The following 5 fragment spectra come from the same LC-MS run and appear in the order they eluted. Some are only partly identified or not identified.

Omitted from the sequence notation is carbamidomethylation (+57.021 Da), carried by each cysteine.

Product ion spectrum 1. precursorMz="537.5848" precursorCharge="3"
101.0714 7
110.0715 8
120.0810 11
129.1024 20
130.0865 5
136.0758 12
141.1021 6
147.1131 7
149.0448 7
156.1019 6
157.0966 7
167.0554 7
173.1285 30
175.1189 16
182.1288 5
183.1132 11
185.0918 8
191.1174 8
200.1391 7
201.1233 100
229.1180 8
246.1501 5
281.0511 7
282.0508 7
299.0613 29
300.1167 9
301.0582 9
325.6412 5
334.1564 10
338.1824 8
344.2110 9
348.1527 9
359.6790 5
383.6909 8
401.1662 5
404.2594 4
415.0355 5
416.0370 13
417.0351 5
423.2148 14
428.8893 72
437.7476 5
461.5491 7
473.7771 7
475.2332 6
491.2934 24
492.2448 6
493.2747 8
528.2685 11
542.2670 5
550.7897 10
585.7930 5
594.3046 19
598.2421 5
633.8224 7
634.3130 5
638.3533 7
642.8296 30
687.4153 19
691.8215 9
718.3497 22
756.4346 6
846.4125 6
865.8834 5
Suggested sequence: DIPSDTQS(ph)PVSTKR (probable)
Observed mass: 1609.733 Da
Annotated peaks: 175.1189 y1 | 404.2594 y3 | 491.2934 y4 | 246.1501 y4++ | 687.4153 y6 | 344.2110 y6++ | 542.2670 y9++ | 691.8215 y12++ | 461.5491 y12+++ | 229.1180 b2 | 756.4346 y7-H3PO4 | 493.2747 y9-H3PO4++ | 550.7897 y10-H3PO4++ | 594.3046 y11-H3PO4++ | 642.8296 y12-H3PO4++ | 201.1233 a2 | 300.1167 PSD internal | 401.1662 PSDT internal | 101.0714 immonium Q

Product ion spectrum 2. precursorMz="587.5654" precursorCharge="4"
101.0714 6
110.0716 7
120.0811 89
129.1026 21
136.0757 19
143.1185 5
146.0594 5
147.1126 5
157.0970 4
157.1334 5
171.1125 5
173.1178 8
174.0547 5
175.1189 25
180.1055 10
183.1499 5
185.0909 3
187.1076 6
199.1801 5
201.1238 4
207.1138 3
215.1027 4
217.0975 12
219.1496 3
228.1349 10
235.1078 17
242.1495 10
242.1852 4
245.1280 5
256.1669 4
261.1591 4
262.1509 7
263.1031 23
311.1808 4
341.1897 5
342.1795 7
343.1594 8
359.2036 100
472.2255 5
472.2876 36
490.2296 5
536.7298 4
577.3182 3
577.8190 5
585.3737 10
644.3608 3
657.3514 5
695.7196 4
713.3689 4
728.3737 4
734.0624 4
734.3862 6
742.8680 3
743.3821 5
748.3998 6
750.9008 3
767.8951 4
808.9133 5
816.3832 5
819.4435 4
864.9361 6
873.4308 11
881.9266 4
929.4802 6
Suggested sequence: FDVQLKDLEKW(kyn)QNNLLPSR (favoured)
Observed mass: 2346.232 Da
Annotated peaks: 175.1189 y1 | 262.1509 y2 | 359.2036 y3 | 180.1055 y3++ | 472.2876 y4 | 585.3737 y5 | 695.7196 y17+++ | 734.0624 y18+++ | 263.1031 b2 | 490.2296 b4 | 767.8951 b12++ | 341.1897 y3-H2O | 342.1795 y3-NH3 | 228.1349 y4-NH3++ | 873.4308 b14-NH3++ | 929.4802 b15-H2O++ | 235.1078 a2 | 157.0970 PS-CO internal | 185.0909 PS internal | 187.1076 DV-CO internal | 215.1027 DV internal | 242.1495 QL internal | 242.1852 LK internal | 343.1594 DVQ internal | 101.0714 immonium Q | 120.0811 immonium F

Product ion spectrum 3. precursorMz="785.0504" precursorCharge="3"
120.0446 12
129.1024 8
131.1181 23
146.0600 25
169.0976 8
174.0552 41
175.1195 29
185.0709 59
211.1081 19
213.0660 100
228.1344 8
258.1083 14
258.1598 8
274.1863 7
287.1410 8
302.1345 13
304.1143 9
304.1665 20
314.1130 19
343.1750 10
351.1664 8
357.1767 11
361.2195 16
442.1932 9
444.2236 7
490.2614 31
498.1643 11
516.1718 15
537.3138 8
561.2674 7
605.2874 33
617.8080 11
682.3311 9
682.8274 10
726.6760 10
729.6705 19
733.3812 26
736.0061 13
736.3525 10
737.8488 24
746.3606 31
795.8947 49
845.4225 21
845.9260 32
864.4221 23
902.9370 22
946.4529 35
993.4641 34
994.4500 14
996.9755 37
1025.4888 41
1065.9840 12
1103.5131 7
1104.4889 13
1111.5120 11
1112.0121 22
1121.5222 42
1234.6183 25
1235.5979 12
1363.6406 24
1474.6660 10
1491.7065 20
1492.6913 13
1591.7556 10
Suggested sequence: unassigned
Observed mass: 2352.129 Da

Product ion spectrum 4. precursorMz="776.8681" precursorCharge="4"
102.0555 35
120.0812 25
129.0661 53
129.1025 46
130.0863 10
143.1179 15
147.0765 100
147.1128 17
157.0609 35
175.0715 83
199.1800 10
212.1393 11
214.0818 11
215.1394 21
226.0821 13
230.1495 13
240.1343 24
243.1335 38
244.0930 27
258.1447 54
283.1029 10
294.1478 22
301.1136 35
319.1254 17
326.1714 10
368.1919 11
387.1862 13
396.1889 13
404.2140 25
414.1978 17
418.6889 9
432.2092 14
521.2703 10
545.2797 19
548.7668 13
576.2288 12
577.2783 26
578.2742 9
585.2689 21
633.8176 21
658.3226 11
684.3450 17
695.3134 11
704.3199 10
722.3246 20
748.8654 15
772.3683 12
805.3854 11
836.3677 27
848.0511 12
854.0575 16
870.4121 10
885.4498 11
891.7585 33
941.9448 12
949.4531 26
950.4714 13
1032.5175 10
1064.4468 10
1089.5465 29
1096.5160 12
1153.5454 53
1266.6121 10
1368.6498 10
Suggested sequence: SSSGLLEW(diox)DSKSDALETLGFLNHYQM(ox)K (favoured)
Observed mass: 3103.443 Da
Annotated peaks: 147.1128 y1 | 294.1478 y2 | 585.2689 y4 | 722.3246 y5 | 836.3677 y6 | 418.6889 y6++ | 949.4531 y7 | 1096.5160 y8 | 548.7668 y8++ | 1153.5454 y9 | 577.2783 y9++ | 1266.6121 y10 | 633.8176 y10++ | 684.3450 y11++ | 748.8654 y12++ | 941.9448 y16++ | 854.0575 y21+++ | 891.7585 y22+++ | 175.0715 b2 | 319.1254 b4 | 432.2092 b5 | 129.1025 y1-H2O | 130.0863 y1-NH3 | 230.1495 y2-CH4SO | 521.2703 y4-CH4SO | 1032.5175 y8-CH4SO | 1089.5465 y9-CH4SO | 545.2797 y9-CH4SO++ | 157.0609 b2-H2O | 244.0930 b3-H2O | 301.1136 b4-H2O | 414.1978 b5-H2O | 147.0765 a2 | 404.2140 a5 | 772.3683 precursor-H2O++++ | 215.1394 TL internal | 240.1343 SGL-H2O internal | 243.1335 LE internal | 258.1447 SGL internal | 387.1862 SDAL internal | 576.2288 LEW(diox)D internal | 102.0555 immonium E | 120.0812 immonium F

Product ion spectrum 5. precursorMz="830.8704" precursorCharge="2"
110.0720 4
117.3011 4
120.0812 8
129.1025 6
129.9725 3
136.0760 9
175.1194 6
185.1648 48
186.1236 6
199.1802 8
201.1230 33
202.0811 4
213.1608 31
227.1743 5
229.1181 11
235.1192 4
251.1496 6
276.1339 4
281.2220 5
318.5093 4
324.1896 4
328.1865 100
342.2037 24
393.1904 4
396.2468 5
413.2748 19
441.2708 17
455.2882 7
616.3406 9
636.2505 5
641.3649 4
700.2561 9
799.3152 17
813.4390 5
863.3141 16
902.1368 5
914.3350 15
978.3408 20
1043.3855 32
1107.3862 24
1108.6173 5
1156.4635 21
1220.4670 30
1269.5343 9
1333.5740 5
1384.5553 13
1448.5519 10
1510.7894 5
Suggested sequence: VLDILEDYCM(ox)W(diox)R (probable)
Observed mass: 1659.726 Da
Annotated peaks: 175.1194 y1 | 393.1904 y2 | 700.2561 y4 | 863.3141 y5 | 978.3408 y6 | 1107.3862 y7 | 1220.4670 y8 | 1333.5740 y9 | 213.1608 b2 | 328.1865 b3 | 441.2708 b4 | 799.3152 y5-CH4SO | 1043.3855 y7-CH4SO | 185.1648 a2 | 413.2748 a4 | 199.1802 IL-CO internal | 201.1230 LD-CO internal | 227.1743 IL internal | 229.1181 LD internal | 342.2037 LDI internal | 455.2882 LDIL internal | 136.0760 immonium Y

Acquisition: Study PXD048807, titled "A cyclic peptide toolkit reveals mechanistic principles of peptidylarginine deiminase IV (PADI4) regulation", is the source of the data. Organism(s): Mus musculus. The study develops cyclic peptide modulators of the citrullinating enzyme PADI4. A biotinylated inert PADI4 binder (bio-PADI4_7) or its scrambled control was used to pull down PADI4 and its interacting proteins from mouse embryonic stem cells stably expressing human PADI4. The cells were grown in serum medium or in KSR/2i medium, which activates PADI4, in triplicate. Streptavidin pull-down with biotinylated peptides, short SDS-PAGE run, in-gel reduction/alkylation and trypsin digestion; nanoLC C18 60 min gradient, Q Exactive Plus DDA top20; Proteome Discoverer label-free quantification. Conditions of this sample: strain: E14 mouse embryonic stem cells; material: cell lysate; genotype: stable expression of human PADI4; extract: cyclic peptide pull-down. Enzymatic digestion was performed using trypsin. Fragmentation method: HCD.